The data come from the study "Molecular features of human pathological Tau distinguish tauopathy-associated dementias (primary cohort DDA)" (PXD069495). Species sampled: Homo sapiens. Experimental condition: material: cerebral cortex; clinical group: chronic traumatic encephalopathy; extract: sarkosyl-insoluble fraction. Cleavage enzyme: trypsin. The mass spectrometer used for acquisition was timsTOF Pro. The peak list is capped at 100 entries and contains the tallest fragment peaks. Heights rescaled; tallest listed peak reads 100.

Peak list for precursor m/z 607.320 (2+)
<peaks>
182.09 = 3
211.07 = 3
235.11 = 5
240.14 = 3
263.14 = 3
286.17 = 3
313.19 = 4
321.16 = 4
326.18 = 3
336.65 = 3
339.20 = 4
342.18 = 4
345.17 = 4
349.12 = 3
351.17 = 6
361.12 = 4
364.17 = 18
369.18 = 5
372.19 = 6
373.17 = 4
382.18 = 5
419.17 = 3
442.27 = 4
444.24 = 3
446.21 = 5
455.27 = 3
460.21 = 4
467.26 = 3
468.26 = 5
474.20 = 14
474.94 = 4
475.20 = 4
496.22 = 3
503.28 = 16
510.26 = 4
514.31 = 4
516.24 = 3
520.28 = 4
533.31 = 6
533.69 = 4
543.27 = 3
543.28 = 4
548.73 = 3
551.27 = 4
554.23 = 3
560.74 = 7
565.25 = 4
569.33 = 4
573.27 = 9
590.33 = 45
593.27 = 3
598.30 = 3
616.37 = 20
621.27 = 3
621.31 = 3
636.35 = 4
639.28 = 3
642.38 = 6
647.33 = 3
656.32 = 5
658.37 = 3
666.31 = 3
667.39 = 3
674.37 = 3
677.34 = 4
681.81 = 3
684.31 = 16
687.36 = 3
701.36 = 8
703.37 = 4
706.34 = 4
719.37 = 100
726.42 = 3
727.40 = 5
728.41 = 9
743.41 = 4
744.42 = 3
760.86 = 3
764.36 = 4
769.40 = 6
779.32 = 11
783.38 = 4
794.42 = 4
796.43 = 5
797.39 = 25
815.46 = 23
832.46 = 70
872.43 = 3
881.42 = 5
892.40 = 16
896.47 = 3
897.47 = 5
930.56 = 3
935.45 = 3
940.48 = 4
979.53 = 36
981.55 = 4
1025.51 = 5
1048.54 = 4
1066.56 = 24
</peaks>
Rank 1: FSFIEGC[Propionamide]LVK
Est. probability: 0.99
Next best: none in contention
Calculated mass: 1212.6213 Da; Intensity explained: 43%; Bond coverage: 6 of 9; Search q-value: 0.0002; Protein: Mitogen-activated protein kinase kinase kinase kinase 4 (MAP4K4, O95819); Residues: 263-272; Observed mass: 1212.625 Da; Specificity: one end was not made by the enzyme; Residues whose order the peaks leave open: C7-K10
Ions assigned: b2+ 235.11 | int(EGC[Propionamide]) 361.12 | b3-H2O+ 364.17 | b3+ 382.18 | int(IEGC[Propionamide]) 474.20 | y4+ 533.31 | y5+ 590.33 | y6-H2O+ 701.36 | y6+ 719.37 | y7+ 832.46 | y8+ 979.53 | y9-H2O+ 1048.54 | y9+ 1066.56